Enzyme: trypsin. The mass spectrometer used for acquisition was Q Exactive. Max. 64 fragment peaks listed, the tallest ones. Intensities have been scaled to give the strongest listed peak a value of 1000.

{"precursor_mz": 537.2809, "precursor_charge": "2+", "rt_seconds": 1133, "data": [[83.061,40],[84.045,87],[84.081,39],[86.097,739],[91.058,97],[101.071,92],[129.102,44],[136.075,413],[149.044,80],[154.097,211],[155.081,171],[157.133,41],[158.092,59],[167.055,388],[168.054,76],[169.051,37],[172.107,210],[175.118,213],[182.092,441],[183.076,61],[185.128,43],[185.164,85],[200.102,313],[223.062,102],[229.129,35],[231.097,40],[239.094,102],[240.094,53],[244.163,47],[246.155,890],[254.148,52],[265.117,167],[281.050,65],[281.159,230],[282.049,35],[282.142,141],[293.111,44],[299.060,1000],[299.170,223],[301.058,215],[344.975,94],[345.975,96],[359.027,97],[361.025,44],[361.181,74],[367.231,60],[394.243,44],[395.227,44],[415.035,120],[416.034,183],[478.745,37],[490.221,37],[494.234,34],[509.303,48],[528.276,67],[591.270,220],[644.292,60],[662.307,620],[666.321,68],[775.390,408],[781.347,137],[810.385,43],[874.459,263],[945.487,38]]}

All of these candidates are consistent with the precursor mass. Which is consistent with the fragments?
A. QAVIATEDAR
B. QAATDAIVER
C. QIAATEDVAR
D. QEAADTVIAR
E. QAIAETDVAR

QAVIATEDAR, choice A.

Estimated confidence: 0.99
Fragment matches: y1 at 175.118, y2 at 246.155, y3 at 361.181, y4 at 490.221, y5 at 591.270, y6 at 662.307, y7 at 775.390, y8 at 874.459, y9 at 945.487, b2 at 200.102, b3 at 299.170, y1-NH3 at 158.092, y2-NH3 at 229.129, y6-H2O at 644.292, b2-H2O at 182.092, b2-NH3 at 183.076, b3-H2O at 281.159, b3-NH3 at 282.142, b4-H2O at 394.243, b4-NH3 at 395.227, a1 at 101.071, a2 at 172.107, prec-H2O 2+ at 528.276, internal IA-CO at 157.133, internal IA at 185.128, internal TE at 231.097, imm. E-H2O at 84.045, imm. L/I at 86.097